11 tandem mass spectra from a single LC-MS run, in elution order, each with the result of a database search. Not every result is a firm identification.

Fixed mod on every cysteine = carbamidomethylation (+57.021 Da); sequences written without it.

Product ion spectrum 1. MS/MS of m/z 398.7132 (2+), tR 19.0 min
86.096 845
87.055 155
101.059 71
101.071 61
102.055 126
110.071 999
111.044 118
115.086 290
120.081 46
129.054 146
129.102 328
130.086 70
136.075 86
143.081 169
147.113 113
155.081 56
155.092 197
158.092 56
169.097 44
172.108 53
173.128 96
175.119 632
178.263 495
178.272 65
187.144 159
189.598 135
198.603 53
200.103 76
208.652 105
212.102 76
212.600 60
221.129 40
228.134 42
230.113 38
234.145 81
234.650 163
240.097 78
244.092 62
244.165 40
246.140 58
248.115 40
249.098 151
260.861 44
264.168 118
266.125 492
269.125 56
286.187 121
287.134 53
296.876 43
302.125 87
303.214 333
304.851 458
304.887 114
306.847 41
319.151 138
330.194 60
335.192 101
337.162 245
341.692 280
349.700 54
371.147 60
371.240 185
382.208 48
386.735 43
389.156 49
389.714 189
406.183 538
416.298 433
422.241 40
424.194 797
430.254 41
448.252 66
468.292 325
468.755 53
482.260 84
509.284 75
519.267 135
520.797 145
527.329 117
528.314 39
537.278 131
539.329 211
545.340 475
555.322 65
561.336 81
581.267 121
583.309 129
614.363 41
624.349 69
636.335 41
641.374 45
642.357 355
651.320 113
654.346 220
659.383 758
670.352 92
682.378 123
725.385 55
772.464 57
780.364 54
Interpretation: AAATFTSK (confidence 0.90)
Formula: C35H57N9O12
Precursor error: -1.0 ppm
Measured neutral mass: 795.412 Da
Stretches of unproven order: none
Peak identities:
129.102	y1-H2O
115.086	a2
654.346	y6
143.081	b2
583.309	y5
147.113	y1
335.192	y3
482.260	y4
234.145	y2
130.086	y1-NH3
725.385	y7
120.081	immonium F
636.335	y6-H2O
Likely interfering peptide: HQASINELKR [z=3] - y1 175.119, b2 266.125, y2 303.214, b3 337.162, y3 416.298, b4 424.194, b5 537.278, y4 545.340, b6 651.320, y5 659.383, y6 772.464, b7 780.364

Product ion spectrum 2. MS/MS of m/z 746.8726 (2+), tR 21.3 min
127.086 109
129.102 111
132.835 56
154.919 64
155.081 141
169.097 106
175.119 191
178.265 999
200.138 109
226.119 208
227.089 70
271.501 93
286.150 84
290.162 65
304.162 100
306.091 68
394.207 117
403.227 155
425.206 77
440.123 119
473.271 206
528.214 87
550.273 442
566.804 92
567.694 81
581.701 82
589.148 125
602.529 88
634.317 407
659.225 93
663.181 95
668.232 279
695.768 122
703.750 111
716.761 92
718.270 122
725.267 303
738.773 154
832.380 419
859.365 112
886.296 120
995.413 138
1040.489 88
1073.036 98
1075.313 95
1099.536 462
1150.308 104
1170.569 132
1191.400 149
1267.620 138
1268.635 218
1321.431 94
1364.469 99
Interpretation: GPAPAPQQGSEPQTK (confidence 0.90)
Formula: C63H101N19O23
Precursor error: -0.8 ppm
Measured neutral mass: 1491.731 Da
Stretches of unproven order: G1-P2, P6-E11, P12-K15
Peak identities:
1099.536	y10
550.273	y10^2
634.317	y12^2
226.119	b3
473.271	y4
155.081	b2
1267.620	y12
1170.569	y11
394.207	b5
129.102	y1-H2O
127.086	a2

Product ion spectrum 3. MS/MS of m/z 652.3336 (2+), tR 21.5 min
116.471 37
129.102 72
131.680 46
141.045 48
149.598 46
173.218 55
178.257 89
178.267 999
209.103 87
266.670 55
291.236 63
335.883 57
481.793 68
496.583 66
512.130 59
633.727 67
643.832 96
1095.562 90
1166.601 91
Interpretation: HATRHQAPTER (confidence 0.60)
Measured neutral mass: 1302.653 Da
Peak identities:
643.832	prec-NH3^2
1166.601	y10
1095.562	y9
209.103	b2

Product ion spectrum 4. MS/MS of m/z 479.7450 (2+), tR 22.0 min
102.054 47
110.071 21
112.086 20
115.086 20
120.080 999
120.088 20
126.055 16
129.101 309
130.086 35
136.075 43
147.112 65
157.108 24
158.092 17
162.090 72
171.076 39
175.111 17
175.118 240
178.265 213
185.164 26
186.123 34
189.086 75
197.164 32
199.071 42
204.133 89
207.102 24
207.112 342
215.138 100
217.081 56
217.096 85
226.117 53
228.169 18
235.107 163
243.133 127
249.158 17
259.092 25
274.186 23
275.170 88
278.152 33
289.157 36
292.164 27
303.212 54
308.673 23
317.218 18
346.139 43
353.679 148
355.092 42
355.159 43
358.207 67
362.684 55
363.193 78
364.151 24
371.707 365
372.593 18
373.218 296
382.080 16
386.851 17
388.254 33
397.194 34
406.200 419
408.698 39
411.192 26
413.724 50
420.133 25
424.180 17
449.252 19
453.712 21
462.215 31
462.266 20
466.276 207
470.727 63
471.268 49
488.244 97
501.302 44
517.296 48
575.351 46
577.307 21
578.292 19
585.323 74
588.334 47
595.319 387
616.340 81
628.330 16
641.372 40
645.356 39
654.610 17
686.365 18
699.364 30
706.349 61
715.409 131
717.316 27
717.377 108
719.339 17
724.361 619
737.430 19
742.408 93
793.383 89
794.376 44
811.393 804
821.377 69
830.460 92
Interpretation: ESPQEIAGK (confidence 0.90)
Formula: C40H67N11O16
Precursor error: -1.3 ppm
Measured neutral mass: 957.475 Da
Stretches of unproven order: E1-S2
Peak identities:
371.707	y7^2
129.101	y1-H2O
742.408	y7
204.133	y2
275.170	y3
363.193	y7-NH3^2
189.086	a2
147.112	y1
217.081	b2
517.296	y5
102.054	a1
199.071	b2-H2O
645.356	y6
130.086	y1-NH3
186.123	y2-H2O
388.254	y4
424.180	b4-H2O
628.330	y6-NH3

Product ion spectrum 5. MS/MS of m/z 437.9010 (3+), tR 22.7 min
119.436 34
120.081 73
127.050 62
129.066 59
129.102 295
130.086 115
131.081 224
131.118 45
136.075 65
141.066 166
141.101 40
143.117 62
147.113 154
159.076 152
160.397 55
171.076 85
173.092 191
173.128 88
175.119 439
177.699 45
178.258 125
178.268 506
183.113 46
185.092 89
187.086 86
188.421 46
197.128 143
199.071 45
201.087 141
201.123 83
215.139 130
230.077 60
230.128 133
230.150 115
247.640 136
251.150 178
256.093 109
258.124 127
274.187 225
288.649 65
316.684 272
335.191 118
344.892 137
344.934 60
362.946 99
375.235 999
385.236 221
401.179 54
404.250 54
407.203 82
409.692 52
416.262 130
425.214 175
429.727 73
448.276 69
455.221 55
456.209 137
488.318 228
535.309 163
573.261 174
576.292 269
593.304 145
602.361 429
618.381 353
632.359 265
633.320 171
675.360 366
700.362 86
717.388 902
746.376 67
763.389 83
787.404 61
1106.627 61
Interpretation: LHSSPASPSLTSK (confidence 0.90)
Formula: C56H94N16O20
Precursor error: -1.4 ppm
Measured neutral mass: 1310.681 Da
Stretches of unproven order: L1-H2, P5-A6, T11-S12
Peak identities:
129.102	y1-H2O
316.684	y6^2
632.359	y6
251.150	b2
425.214	b4
535.309	y5
147.113	y1
593.304	b6
335.191	y3
130.086	y1-NH3
407.203	b4-H2O
448.276	y4

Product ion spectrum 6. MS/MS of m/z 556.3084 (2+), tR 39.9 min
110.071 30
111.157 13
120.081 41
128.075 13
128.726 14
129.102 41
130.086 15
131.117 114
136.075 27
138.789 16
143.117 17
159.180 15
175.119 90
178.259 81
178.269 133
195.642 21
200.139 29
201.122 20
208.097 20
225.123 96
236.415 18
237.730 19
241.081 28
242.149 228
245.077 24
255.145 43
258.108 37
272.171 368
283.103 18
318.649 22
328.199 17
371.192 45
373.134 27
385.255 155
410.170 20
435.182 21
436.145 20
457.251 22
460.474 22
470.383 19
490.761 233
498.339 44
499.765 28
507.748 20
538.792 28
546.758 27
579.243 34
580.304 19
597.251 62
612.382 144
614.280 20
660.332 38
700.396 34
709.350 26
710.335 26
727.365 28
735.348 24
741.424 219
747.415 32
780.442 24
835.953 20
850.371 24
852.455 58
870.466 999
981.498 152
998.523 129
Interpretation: IQEENIIPR (confidence 0.99)
Formula: C48H82N14O16
Precursor error: -1.0 ppm
Measured neutral mass: 1110.602 Da
Stretches of unproven order: none
Peak identities:
870.466	y7
272.171	y2
490.761	y8-H2O^2
242.149	b2
741.424	y6
385.255	y3
981.498	y8-NH3
612.382	y5
998.523	y8
225.123	b2-NH3
175.119	y1
597.251	b5-NH3
852.455	y7-H2O
371.192	b3
498.339	y4
255.145	y2-NH3
258.108	int(QE)
727.365	b6
499.765	y8^2
373.134	int(EEN)
710.335	b6-NH3
709.350	b6-H2O
614.280	b5

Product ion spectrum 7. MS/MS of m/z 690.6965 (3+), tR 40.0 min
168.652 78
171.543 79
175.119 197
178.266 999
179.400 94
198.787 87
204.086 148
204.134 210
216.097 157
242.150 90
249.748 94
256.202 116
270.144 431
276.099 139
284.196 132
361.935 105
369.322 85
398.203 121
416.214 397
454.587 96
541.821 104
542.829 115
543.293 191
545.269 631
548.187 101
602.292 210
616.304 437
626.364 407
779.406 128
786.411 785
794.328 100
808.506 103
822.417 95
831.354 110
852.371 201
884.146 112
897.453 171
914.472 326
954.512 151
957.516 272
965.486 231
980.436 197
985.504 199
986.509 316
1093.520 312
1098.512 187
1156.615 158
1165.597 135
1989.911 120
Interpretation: VGSSM[Oxidation]RPLLQAQGLAPSGER (confidence 0.90)
Formula: C86H148N28O29S
Precursor error: -0.5 ppm
Measured neutral mass: 2069.068 Da
Stretches of unproven order: V1-L9, G13-L14, P16-E19
Peak identities:
786.411	y8
545.269	y5
616.304	y6
914.472	y9
957.516	b9
985.504	y10
175.119	y1
543.293	b10^2
897.453	y9-NH3
1156.615	b11
216.097	y4-NH3^2
242.150	int(GLA)

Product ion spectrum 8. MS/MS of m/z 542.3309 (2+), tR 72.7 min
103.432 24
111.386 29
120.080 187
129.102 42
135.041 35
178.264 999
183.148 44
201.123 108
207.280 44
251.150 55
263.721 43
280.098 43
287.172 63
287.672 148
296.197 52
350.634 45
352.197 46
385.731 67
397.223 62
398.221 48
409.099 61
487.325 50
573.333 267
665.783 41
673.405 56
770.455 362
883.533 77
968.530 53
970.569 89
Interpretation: LSLPWLLNK (confidence 0.99)
Formula: C53H86N12O12
Precursor error: -1.4 ppm
Measured neutral mass: 1082.647 Da
Stretches of unproven order: L6-K9
Peak identities:
770.455	y6
201.123	b2
970.569	y8
883.533	y7
385.731	y6^2
397.223	int(LPW)
673.405	y5
296.197	b3-H2O
487.325	y4
129.102	y1-H2O

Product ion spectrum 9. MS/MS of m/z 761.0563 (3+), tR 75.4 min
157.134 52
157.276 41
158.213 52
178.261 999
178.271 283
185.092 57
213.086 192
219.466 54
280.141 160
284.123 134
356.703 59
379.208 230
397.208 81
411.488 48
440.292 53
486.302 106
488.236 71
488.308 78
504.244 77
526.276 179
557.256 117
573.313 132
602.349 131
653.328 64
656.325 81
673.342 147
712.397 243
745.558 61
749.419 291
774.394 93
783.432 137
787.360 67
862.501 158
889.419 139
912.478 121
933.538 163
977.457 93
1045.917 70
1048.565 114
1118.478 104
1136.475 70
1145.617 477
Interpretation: DPSSAVVVTVGDELEAPEPITR (confidence 0.90)
Formula: C98H161N25O37
Precursor error: -0.6 ppm
Measured neutral mass: 2280.147 Da
Stretches of unproven order: D1-P2, S3-V6, V8-L14, P17-E18, P19-R22
Peak identities:
712.397	y6
213.086	b2
783.432	y7
912.478	y8
557.256	b6
486.302	y4
656.325	b7
356.703	y6^2
185.092	a2
Likely interfering peptide: AAHVFFTDSCPDALFNELVK [z=3] - b3 280.141, b4 379.208, y4 488.308, b5 526.276, y5 602.349, b6 673.342, y6 749.419, b7 774.394, y7 862.501, b8 889.419, y8 933.538, y9 1048.565, b10 1136.475, y10 1145.617

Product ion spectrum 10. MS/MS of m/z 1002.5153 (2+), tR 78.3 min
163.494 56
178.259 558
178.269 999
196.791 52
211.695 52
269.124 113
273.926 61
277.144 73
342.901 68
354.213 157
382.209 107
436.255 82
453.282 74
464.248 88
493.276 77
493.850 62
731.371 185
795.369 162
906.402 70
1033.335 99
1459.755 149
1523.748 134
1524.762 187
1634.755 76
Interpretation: GPNIVGPYGLLQPFADAM[Oxidation]K (confidence 0.60)
Measured neutral mass: 2003.016 Da
Peak identities:
1524.762	y14 iso1
731.371	y7-CH4SO
795.369	y7
354.213	a4
1459.755	y14-CH4SO
1523.748	y14
269.124	b3
382.209	b4
464.248	b5-NH3
906.402	y8-NH3

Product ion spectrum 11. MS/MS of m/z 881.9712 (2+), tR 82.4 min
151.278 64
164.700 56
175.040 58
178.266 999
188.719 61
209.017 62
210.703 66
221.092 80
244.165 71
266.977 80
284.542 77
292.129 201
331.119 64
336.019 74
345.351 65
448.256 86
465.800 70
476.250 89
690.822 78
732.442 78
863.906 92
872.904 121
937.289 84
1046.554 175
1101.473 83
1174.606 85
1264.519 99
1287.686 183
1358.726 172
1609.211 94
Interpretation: YGALALQEIFDGIQPK (confidence 0.90)
Formula: C82H127N19O24
Precursor error: -1.3 ppm
Measured neutral mass: 1761.928 Da
Stretches of unproven order: Y1-G2, E8-Q14, P15-K16
Peak identities:
292.129	b3
1287.686	y11
1046.554	y9
1358.726	y12
476.250	b5
448.256	a5
1174.606	y10
221.092	b2
244.165	y2

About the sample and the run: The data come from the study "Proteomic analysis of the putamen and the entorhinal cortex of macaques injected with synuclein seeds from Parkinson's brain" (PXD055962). Recorded for this sample: organism: Papio (baboon). The protease used was trypsin. The instrument in this experiment was Orbitrap Fusion Lumos; ions were fragmented by HCD.